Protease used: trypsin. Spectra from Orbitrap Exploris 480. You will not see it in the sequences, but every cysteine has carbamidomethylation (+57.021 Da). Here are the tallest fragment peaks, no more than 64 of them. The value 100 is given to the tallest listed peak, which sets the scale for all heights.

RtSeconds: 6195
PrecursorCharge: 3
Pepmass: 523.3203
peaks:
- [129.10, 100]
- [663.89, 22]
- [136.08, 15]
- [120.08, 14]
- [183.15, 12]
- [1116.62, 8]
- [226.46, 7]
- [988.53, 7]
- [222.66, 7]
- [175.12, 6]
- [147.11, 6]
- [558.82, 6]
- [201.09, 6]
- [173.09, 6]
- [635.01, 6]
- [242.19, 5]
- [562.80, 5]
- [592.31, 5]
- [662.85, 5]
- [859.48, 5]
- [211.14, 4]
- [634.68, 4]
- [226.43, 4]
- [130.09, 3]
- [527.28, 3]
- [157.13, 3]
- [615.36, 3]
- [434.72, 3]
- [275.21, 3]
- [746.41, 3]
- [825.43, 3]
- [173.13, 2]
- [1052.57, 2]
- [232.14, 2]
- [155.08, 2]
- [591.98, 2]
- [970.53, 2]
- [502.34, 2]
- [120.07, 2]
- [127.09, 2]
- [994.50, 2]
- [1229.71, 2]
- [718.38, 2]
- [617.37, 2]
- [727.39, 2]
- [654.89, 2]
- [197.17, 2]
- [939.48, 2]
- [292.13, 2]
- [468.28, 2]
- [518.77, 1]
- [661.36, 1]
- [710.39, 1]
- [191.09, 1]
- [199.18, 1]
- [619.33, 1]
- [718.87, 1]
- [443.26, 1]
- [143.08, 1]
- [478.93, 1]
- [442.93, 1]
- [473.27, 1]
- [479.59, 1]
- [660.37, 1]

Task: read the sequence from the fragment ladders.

The precursor m/z of 523.3203 at charge 3+ translates to a neutral mass of 1566.939 Da.

The y ladder begins at 19.018 (water plus a proton) and is read from the C-terminus:
y1 147.11: +128.09 = K
y2 275.21: +128.10 = K
y4 502.34: +227.13 = a gap (could be A + R, or L/I + N, or Q + V, in either order)
y5 617.37: +115.03 = D
y6 746.41: +129.04 = E
y7 859.48: +113.07 = L/I
y8 988.53: +129.05 = E
y9 1116.62: +128.09 = K
y10 1229.71: +113.09 = L/I
From the last y ion to the intact peptide (MH+): 338.24 = an unresolved gap

Reading, N- to C-terminus: [gap 338.24]LKELED[gap 227.13]KK (unresolved stretches are given as masses). L is written for L/I.

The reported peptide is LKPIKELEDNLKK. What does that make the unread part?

338.24 Da is LKP, whose residues add up to 338.232.
227.13 Da is NL, whose residues add up to 227.127.
Whole peptide: calculated 1566.934 Da, measured 1566.939.

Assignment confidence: near certain
Matched peaks: y1-H2O 129.10; y1-NH3 130.09; y1 147.11; b2 242.19; y2 275.21; y11(3+) 442.93; int. PIKE 468.28; y4 502.34; y9(2+) 558.82; y10(2+) 615.36; y5 617.37; y11-H2O(2+) 654.89; y11(2+) 663.89; y6 746.41; y7 859.48; y8-H2O 970.53; y8 988.53; y9 1116.62; y10 1229.71